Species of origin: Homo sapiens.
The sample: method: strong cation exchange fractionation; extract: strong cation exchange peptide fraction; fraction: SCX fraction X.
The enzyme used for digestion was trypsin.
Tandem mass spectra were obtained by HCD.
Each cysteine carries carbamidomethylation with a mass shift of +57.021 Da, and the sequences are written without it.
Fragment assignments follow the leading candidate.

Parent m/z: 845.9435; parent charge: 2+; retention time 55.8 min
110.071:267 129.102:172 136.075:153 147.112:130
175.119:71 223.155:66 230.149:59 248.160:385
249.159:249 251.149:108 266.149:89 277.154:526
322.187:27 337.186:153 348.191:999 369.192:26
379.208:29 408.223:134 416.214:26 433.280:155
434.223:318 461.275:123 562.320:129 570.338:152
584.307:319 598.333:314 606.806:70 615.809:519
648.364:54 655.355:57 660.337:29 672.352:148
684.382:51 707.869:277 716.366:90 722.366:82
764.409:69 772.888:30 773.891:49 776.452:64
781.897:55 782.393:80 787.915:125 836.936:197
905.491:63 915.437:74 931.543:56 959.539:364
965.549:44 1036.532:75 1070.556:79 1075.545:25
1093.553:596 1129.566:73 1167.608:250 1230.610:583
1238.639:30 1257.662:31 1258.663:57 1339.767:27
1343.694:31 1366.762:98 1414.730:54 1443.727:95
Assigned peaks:
- 348.191: b3
- 1093.553: y10
- 1230.610: y11
- 277.154: b2
- 615.809: y11 2+
- 248.160: y2
- 434.223: y4
- 598.333: b5
- 707.869: y13 2+
- 110.071: imm. H
- 249.159: a2
- 836.936: precursor-H2O 2+
- 129.102: y1-H2O
- 433.280: a4
- 136.075: imm. Y
- 570.338: a5
- 672.352: y12 2+
- 147.112: y1
- 562.320: y5
- 461.275: b4
- 251.149: internal-IH
- 1443.727: b13
- 722.366: b13 2+
- 1036.532: y9
- 915.437: b8
- 1129.566: b10
- 606.806: y11-H2O 2+
- 764.409: y14 2+
- 223.155: internal-IH-CO
- 776.452: y7
- 905.491: y8
- 230.149: y2-H2O
- 655.355: b6
- 1414.730: y13
- 1343.694: y12
- 1257.662: b11
- 772.888: b14 2+
- 379.208: internal-AIHG
- 322.187: internal-AIH
- 416.214: y4-H2O
- 1075.545: y10-H2O
ID: YLAIHGMETLKGETK
Conf.: 99%
PTMs: none; Formula: C75H123N19O23S; Protein match: Zinc finger protein 346 (ZNF346, Q9UL40); Protein's organism: Homo sapiens; Measured neutral mass: 1689.872 Da; Order not fixed by the main ion series: T9-L10, G12-E13